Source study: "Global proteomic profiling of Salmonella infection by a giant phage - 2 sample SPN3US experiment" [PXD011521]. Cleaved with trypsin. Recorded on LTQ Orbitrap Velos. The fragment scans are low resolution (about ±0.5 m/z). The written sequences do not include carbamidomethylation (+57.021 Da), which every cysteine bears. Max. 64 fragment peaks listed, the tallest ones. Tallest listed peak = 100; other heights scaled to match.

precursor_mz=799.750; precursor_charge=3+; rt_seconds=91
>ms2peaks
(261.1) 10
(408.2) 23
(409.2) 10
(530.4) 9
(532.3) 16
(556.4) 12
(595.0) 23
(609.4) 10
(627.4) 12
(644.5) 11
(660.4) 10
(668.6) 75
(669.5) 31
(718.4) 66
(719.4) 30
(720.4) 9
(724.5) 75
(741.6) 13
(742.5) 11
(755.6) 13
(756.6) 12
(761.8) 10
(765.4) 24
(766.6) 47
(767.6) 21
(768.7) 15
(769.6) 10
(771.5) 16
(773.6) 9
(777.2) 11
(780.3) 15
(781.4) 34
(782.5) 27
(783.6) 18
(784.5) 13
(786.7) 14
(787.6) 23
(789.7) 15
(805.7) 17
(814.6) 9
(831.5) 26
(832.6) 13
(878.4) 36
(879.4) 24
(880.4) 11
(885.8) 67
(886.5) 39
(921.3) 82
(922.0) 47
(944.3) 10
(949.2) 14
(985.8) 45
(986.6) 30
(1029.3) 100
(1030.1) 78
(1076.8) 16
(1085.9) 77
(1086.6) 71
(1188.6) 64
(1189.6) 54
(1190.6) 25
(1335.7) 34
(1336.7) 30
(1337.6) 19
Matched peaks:
660.4,y6
530.4,y9(2+) +YHV
644.5,y11(2+) +LD
885.8,y15(2+)
921.3,y16(2+) +A
985.8,y17(2+) +E
1029.3,y18(2+) +S
1085.9,y19(2+) +L
724.5,y19(3+)
556.4,b5
627.4,b6 +A
1076.8,b19(2+)
609.4,b6-H2O
Peptide: LLLSEACPLILDYHVALDN[+0.9840]AR
Confidence: 95%
Mods: deamidation on N19; Chemical formula: C107H173N27O33S; Matched intensity: 29%; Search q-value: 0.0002; Observed mass: 2396.228 Da; Order taken from the database: C7-I10, L11-D12, Y13-V15, A16-N19, A20-R21